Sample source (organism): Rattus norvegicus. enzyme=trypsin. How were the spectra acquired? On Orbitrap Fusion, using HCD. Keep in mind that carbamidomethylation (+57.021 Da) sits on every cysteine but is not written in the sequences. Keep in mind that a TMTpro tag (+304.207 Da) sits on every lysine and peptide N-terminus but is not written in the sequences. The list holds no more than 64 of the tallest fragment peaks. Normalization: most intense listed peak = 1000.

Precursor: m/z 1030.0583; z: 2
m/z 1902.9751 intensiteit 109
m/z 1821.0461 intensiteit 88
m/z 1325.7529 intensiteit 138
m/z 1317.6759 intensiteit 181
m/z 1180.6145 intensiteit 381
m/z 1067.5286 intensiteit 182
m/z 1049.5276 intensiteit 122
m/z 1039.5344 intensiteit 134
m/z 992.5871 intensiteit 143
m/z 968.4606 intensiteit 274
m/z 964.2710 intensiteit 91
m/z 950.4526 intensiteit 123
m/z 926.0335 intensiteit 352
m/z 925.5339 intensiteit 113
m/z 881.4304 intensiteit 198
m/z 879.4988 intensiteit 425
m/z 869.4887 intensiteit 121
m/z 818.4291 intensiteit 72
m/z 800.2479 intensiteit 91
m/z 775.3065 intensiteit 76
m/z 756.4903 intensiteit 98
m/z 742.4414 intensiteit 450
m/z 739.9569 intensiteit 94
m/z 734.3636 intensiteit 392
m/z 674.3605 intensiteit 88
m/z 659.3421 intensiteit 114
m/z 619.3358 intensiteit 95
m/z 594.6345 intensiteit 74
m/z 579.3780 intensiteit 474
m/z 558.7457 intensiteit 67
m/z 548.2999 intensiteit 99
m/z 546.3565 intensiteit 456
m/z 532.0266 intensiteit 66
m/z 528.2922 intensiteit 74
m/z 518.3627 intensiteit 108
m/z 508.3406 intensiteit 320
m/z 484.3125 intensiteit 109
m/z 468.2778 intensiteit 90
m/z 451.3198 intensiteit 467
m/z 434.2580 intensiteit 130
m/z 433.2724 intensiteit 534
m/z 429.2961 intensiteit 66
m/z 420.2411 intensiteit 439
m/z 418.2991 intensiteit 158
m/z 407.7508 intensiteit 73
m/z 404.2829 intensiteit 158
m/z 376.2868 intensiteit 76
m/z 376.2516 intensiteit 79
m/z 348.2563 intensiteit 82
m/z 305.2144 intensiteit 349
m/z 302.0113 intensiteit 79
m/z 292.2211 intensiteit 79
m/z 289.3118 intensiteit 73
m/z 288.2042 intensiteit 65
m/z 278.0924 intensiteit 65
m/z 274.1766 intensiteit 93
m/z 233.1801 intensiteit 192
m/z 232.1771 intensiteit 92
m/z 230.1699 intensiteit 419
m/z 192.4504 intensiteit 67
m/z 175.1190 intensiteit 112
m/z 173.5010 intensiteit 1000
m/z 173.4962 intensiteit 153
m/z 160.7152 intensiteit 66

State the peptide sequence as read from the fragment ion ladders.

Given a precursor m/z of 1030.0583 and a charge of 2+, the neutral mass equals 2058.102 Da.

From a start of water plus a proton (19.018), the y ions read from the C-terminal end:
y1 451.3198: +432.3020 = K(+304.21)
y2 508.3406: +57.0208 = G
y3 579.3780: +71.0374 = A
y4 742.4414: +163.0634 = Y
y5 879.4988: +137.0574 = H
y6 992.5871: +113.0883 = L/I
y 1325.7529: +333.1658 = a gap that could be F + W
From the last y ion up to MH+: 733.36 = an unassigned stretch

b ions in order from the N-terminus, measured from a proton (1.007):
b1 420.2411: +419.2338 = D with the terminal +304.21
b2 548.2999: +128.0588 = Q
b3 619.3358: +71.0359 = A
b4 734.3636: +115.0278 = D
b5 881.4304: +147.0668 = F
b6 968.4606: +87.0302 = S
b7 1067.5286: +99.0680 = V
b8 1180.6145: +113.0859 = L/I
b9 1317.6759: +137.0614 = H

The matching sequence is DQADFSVLHYAGK, which has a calculated mass of 2058.103 Da. Note that the steps do not separate L from I.

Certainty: almost certain, 99%
Labelled peaks: 305.21 = whole tag | 420.24 = b1 | 451.32 = y1 | 508.34 = y2 | 548.30 = b2 | 579.38 = y3 | 619.34 = b3 | 659.34 = b9 2+ | 734.36 = b4 | 742.44 = y4 | 879.50 = y5 | 881.43 = b5 | 950.45 = b6-H2O | 968.46 = b6 | 992.59 = y6 | 1039.53 = a7 | 1049.53 = b7-H2O | 1067.53 = b7 | 1180.61 = b8 | 1317.68 = b9 | 1325.75 = y9